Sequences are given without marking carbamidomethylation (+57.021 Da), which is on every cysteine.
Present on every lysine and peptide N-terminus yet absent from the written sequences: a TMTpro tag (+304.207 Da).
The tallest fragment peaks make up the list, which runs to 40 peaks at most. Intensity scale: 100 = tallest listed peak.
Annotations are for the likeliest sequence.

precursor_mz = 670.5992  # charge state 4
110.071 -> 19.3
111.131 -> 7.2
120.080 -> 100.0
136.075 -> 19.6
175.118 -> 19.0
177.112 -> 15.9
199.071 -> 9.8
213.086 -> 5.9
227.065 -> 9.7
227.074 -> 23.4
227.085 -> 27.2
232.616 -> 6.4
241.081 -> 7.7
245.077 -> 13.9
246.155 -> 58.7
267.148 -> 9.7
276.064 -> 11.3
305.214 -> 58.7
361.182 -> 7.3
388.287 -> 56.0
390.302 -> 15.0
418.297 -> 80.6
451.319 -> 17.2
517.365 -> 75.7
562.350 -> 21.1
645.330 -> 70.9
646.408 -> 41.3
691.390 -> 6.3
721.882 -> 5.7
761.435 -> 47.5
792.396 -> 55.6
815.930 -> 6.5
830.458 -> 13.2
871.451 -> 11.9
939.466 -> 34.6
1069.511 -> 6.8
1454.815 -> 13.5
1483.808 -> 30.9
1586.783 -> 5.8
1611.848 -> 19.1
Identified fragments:
mz,ion
175.118,y_1 +R
246.155,y_2 +A
361.182,y_3 +D
645.330,y_6 +GNI
792.396,y_7 +F
939.466,y_8 +F
418.297,b_1 +I
517.365,b_2 +V
646.408,b_3 +E
761.435,b_4 +D
1611.848,b_8
390.302,a_1
227.065,int. ED-H2O
245.077,int. ED
276.064,int. DC
562.350,int. EK
691.390,int. EKE
120.080,imm(F)
305.214,tag ion
ID: IVEDCEKEEFFGNIDAR
Probability: 90%
Modified residues: only the fixed ones; Molecular formula: C105[13C]14H185N25[15N]4O38S; Mass error: +6.3 ppm; Matched intensity: 70%; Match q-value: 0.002; Measured neutral mass: 2678.368 Da

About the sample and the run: Digestion was done with trypsin. Recorded on Orbitrap Exploris 480. Processing: isotope clusters collapsed and converted to charge 1; other peaks left as measured.